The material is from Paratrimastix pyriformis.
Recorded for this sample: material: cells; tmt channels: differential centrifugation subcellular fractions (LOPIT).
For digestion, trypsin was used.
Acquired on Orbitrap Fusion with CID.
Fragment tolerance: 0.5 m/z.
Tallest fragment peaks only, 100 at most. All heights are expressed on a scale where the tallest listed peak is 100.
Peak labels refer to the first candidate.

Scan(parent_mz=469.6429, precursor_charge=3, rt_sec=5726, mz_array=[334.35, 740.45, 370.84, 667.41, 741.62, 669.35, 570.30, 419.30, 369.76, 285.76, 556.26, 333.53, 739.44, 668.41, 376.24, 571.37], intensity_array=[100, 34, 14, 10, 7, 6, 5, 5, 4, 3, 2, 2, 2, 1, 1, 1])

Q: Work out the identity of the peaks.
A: y3++ = 285.76 | y4++ = 334.35 | y5++ = 369.76 | b6++ = 370.84 | y1 = 376.24 | b7++ = 419.30 | b4 = 556.26 | y3 = 570.30 | y3 isotope = 571.37 | y4 = 667.41 | y4 isotope = 668.41 | b5 = 669.35 | b6 = 740.45 | b6 isotope = 741.62

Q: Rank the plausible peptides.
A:
1. [TMT6plex]-LAAALAPPPK[TMT6plex] [almost certain]